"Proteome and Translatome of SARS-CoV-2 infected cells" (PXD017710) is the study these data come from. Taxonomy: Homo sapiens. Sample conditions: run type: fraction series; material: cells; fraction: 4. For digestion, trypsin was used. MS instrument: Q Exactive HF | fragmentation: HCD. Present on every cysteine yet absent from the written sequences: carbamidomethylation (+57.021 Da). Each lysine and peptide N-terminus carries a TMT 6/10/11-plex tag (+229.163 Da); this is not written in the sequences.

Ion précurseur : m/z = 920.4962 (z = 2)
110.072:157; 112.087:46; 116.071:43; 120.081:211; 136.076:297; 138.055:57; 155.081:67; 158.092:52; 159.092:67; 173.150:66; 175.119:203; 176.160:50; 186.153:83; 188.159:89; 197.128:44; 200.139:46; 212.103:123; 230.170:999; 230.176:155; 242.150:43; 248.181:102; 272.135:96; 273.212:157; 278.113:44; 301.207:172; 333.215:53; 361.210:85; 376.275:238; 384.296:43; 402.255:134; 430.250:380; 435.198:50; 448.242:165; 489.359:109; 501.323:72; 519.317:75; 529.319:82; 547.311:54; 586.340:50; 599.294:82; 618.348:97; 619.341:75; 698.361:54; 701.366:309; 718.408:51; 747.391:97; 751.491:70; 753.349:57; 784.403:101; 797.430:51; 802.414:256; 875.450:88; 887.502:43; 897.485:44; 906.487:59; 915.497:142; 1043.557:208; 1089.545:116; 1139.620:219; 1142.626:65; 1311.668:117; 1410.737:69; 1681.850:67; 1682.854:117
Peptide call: AEVGDTIQVVFYNR (confidence 0.99)
Modified residues: only the fixed ones
Formula: C80[13C]4H131N20[15N]O25
Precursor error: +2.7 ppm
Matched intensity: 63%
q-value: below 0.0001
Source protein: Hephaestin (HEPH, Q9BQS7)
Protein positions: 462-475
Protein's organism: Homo sapiens
Fragment annotation: y1 at 175.119, y4 at 599.294, y5 at 698.361, y6 at 797.430, y9 at 1139.620, y11 at 1311.668, y12 at 1410.737, b1 at 301.207, b2 at 430.250, b3 at 529.319, b4 at 586.340, b5 at 701.366, b6 at 802.414, b7 at 915.497, b8 at 1043.557, b9 at 1142.626, y1-17 at 158.092, y2-17 at 272.135, y3-17 at 435.198, b6-18 at 784.403, b7-18 at 897.485, a1 at 273.212, a2 at 402.255, a3 at 501.323, a7 at 887.502, internal IQ at 242.150, internal YN at 278.113, immonium R-17 at 112.087, immonium F at 120.081, immonium Y at 136.076, whole tag at 230.170